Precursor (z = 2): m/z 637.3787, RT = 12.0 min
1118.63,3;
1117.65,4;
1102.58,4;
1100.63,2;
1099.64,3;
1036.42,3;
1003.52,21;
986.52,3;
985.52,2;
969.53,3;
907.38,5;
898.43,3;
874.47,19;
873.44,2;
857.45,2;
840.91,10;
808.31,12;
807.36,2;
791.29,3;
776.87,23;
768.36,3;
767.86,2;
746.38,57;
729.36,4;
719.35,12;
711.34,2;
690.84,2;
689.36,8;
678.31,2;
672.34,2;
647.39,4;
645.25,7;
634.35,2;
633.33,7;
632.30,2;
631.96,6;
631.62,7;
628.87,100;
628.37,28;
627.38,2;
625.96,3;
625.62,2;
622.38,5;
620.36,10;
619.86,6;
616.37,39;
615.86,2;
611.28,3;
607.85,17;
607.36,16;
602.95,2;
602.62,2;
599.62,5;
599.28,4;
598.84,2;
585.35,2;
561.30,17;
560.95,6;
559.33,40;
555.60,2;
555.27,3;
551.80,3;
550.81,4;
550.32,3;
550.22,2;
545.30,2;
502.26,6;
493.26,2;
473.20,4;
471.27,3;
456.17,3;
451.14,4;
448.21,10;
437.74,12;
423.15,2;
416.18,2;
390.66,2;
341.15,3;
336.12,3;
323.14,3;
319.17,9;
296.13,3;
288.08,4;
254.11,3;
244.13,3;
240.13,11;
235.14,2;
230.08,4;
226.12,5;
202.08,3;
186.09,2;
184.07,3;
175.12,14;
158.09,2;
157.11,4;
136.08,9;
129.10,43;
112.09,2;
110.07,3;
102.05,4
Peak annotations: 175.12 y_1 +R | 647.39 y_5 | 1117.65 y_9 | 559.33 y_9^2 | 471.27 b_4 | 627.38 b_5 +R | 1099.64 b_9 | 550.32 b_9^2 | 157.11 y_1-18 | 158.09 y_1-17 | 1100.63 y_9-17 | 550.81 y_9-17^2 | 969.53 b_8-17 | 628.37 parent-18^2 | 628.87 parent-17^2 | 112.09 immonium R-17 | 136.08 immonium Y
Possible peptides:
1. RLSNRPYVIR: 90%
Molecular formula: C56H96N20O14; Monoisotopic mass: 1272.7415 Da; Bond coverage: 4 of 9; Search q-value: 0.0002; From protein: Uncharacterized protein (Amuc_0126, B2ULS6); Protein positions: 655-664; Order not fixed by the main ion series: L2-N4, P6-I9
Probably co-isolated: NDKDGDYVEKGQLEGSR, 3+, precursor 637.30. Ions: 230.08 b_2 | 319.17 y_3 | 448.21 y_4 | 473.20 b_4 | 645.25 b_6 | 689.36 y_6 | 746.38 y_7 | 808.31 b_7 | 874.47 y_8 | 907.38 b_8 | 1003.52 y_9 | 1036.42 b_9 | 1102.58 y_10

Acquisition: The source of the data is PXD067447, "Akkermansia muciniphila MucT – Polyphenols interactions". Origin (species): Akkermansia muciniphila ATCC BAA-835. Conditions of this sample: strain: MucT (ATCC BAA-835); material: cells; medium: basal medium; treatment: vehicle control; time: 21 h. Proteolysis: trypsin. Acquisition: HCD on Orbitrap Exploris 480.